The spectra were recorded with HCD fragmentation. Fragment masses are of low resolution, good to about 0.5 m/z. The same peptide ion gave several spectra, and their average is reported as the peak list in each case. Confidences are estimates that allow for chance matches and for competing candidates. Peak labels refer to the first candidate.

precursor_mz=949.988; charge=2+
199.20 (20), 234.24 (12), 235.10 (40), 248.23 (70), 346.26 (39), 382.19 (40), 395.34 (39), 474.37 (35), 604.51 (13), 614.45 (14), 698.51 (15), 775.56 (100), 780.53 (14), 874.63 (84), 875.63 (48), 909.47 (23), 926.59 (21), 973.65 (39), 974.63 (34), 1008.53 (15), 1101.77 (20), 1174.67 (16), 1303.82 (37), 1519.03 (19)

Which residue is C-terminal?
K, lysine.

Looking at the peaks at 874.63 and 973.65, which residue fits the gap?
It works out to 99.02, which fits valine (V) (residue mass 99.07).

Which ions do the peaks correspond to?
248.23 y2 +TK, 395.34 y3 +F, 775.56 y7, 874.63 y8 +V, 973.65 y9 +V, 1101.77 y10 +Q, 235.10 b2 +SF, 382.19 b3 +M(+15.99), 926.59 b8, 474.37 y4-H2O, 780.53 b7-H2O, 909.47 b8-NH3, 1008.53 b9-NH3, 875.63 y8+i

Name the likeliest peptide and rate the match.
SFM(+15.99)SQSNQVVGLLPFTK
Probability: 0.99

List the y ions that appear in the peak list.
y2, y3, y7, y8, y9 and y10.

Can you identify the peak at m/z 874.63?
Ion: y8. m/z: 874.63. Corresponds to the last 8 residues (VGLLPFTK), charge 1+.

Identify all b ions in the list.
b2, b3 and b8.